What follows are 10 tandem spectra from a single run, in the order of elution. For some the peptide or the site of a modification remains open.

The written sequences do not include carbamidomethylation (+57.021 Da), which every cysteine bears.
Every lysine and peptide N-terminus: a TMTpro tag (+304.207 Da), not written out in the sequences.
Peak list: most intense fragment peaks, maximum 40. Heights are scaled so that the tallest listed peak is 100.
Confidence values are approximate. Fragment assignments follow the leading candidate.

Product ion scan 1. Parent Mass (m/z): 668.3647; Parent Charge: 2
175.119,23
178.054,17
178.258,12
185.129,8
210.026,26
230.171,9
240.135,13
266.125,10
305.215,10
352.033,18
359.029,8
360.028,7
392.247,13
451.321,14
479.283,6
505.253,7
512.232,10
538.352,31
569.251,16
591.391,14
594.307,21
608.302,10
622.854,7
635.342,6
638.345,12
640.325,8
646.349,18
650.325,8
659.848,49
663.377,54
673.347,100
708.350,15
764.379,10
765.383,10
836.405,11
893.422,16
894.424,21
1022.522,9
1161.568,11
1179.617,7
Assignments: none
Match: unassigned

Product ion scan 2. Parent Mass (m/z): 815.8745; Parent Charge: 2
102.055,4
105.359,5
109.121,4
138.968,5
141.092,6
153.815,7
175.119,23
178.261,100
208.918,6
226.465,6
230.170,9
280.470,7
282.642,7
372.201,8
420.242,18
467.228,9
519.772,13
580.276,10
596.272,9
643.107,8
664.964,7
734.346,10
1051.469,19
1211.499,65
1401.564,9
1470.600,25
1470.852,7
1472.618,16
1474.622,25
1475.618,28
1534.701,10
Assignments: 1211.499 (y10+), 175.119 (y1+), 1051.469 (y9+), 420.242 (b1+), 580.276 (b2+), 734.346 (b4+), 596.272 (y4+), 467.228 (y3+), 102.055 (imm(E))
Match: DCPGTAEEYER
Confidence: very likely
Not ruled out: none in contention

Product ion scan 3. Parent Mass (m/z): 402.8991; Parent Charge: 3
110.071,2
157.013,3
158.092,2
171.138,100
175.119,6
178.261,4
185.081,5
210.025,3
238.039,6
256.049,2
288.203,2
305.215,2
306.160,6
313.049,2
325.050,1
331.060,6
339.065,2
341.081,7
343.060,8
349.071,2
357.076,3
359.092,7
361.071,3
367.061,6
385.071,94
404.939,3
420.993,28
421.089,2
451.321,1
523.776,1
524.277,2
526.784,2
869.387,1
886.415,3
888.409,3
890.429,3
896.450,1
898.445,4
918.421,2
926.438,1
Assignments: none
Match: none found

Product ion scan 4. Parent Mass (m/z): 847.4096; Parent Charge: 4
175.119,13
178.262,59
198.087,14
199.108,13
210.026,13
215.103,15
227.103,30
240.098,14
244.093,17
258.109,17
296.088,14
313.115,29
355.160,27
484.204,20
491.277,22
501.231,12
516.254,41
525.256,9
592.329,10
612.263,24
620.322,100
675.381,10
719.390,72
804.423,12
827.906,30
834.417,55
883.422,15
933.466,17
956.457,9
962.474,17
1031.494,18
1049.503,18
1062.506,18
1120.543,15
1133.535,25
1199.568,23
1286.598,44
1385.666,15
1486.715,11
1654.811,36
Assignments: none
Match: no confident match

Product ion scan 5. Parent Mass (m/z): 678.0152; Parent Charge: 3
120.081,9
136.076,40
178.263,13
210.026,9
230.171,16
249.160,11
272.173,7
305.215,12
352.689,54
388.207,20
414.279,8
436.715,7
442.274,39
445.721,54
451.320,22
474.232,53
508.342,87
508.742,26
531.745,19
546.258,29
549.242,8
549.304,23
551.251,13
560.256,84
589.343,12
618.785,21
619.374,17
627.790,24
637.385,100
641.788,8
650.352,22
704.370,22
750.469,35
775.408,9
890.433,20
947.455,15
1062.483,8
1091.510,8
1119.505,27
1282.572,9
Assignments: 637.385 (y3+), 508.342 (y2+), 445.721 (b5++), 352.689 (b3++), 474.232 (b6++), 136.076 (imm(Y)), 442.274 (b1+), 750.469 (y4+), 451.320 (y1+), 704.370 (b3+), 388.207 (b4++), 890.433 (b5+), 619.374 (y3-H2O+), 947.455 (b6+), 551.251 (b8-NH3++), 305.215 (tag ion), 589.343 (b2+), 775.408 (b4+), 120.081 (imm(F)), 414.279 (a1+), 436.715 (b5-H2O++)
Match: HFDADGNGYIEGK at M+1
Confidence: very likely
Not ruled out: none in contention

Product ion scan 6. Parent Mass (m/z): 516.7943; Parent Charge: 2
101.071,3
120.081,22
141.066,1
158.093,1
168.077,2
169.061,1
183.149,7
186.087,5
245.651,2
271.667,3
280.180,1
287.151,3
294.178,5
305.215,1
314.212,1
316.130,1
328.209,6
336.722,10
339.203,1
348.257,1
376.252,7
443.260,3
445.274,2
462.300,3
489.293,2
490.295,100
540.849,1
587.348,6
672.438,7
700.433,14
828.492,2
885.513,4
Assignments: none
Match: unidentified

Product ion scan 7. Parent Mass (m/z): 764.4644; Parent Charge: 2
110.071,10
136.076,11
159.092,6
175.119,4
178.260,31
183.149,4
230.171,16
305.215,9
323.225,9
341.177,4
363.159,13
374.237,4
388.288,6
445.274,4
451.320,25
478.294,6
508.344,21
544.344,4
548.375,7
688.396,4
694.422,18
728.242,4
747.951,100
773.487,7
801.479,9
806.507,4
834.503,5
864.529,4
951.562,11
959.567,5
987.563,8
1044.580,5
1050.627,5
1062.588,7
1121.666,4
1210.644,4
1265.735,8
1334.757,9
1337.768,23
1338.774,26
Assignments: none
Match: unassigned

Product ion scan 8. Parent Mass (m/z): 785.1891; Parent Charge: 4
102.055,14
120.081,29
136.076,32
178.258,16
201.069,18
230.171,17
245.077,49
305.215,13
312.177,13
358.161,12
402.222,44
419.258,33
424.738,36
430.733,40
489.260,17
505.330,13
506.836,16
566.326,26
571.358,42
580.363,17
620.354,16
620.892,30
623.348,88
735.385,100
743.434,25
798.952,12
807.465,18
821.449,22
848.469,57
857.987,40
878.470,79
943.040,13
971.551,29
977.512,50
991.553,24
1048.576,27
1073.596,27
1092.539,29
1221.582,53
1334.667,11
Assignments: none
Match: no confident match

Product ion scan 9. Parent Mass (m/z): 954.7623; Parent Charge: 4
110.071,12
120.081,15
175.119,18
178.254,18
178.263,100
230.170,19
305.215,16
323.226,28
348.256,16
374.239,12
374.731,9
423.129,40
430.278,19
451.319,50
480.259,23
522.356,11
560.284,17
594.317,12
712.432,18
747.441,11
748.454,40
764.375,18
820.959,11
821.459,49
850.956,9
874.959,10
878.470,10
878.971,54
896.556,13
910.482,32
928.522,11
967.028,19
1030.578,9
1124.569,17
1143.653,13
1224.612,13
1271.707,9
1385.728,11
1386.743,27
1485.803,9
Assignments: none
Match: no reliable match

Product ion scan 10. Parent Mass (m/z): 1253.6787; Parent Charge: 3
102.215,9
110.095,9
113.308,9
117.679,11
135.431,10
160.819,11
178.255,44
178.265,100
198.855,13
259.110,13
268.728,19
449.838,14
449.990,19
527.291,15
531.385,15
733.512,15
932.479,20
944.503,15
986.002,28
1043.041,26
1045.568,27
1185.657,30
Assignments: none
Match: unknown

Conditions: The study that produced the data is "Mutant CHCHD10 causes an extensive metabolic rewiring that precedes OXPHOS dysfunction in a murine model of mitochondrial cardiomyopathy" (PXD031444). The origin of the sample is Mus musculus. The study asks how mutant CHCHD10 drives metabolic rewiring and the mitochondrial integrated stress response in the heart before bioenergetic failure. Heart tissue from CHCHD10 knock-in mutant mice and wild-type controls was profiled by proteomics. Conditions of this sample: material: heart. The protein sample was treated with trypsin for digestion. Spectra were recorded on Orbitrap Fusion Lumos using HCD fragmentation.